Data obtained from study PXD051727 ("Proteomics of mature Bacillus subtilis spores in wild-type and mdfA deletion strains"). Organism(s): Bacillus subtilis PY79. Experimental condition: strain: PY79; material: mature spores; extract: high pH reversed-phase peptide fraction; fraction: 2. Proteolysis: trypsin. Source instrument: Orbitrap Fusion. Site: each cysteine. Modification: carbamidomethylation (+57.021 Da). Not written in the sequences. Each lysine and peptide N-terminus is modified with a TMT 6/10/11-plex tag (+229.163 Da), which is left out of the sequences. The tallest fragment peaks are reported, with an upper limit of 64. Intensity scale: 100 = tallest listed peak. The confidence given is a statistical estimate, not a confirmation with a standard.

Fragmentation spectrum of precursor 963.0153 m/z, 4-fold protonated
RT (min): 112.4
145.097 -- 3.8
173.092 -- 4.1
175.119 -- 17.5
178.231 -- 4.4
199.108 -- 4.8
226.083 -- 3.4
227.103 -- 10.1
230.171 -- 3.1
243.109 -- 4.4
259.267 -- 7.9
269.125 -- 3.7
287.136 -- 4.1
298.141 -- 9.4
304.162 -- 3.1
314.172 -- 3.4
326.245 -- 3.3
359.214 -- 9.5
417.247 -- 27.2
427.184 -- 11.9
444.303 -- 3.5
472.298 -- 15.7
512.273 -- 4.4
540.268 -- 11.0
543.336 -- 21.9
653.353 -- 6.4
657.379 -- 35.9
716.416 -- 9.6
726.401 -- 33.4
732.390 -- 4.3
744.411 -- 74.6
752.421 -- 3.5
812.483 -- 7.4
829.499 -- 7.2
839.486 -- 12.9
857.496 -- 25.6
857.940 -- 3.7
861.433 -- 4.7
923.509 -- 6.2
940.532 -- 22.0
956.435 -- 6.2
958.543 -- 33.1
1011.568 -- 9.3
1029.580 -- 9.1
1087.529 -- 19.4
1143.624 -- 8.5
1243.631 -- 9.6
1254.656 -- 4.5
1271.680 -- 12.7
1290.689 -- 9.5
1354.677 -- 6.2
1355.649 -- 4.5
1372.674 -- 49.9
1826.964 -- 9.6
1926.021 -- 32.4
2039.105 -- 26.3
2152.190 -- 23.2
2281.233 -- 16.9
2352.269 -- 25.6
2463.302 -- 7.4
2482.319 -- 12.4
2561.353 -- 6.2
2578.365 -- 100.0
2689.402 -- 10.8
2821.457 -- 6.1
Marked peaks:
145.097	internal-TA-CO
173.092	internal-TA
175.119	y(1)
199.108	internal-PE-CO
227.103	internal-PE
230.171	tag ion
243.109	internal-NQ
287.136	y(2)-NH3
298.141	internal-PEA
304.162	y(2)
314.172	internal-AEL
326.245	internal-LIV
359.214	b(1)
417.247	y(3)
427.184	internal-PEAE
444.303	a(2)
472.298	b(2)
540.268	internal-PEAEL
543.336	b(3)
653.353	internal-PEAELI
657.379	b(4)
716.416	a(5)
726.401	b(5)-H2O
732.390	y(6)
744.411	b(5)
829.499	a(6)
839.486	b(6)-H2O
857.496	b(6)
861.433	y(7)
940.532	b(7)-H2O
958.543	b(7)
1011.568	b(8)-H2O
1029.580	b(8)
1087.529	y(9)
1143.624	b(9)
1243.631	y(10)
1254.656	b(10)-NH3
1271.680	b(10)
1355.649	y(11)-NH3
1372.674	y(11)
1826.964	y(15)
1926.021	y(16)
2039.105	y(17)
2152.190	y(18)
2281.233	y(19)
2352.269	y(20)
2463.302	y(21)-H2O
2561.353	y(22)-NH3
2578.365	y(22)
2689.402	y(23)-NH3
Candidate: EIANSITANQPEAELIVLLIDERPEEVTDIER 99%
Error: +1.6 ppm; Intensity explained: 91%; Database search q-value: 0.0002; Protein match: Transcription termination factor Rho (rho, Q03222); Taxon: Bacillus subtilis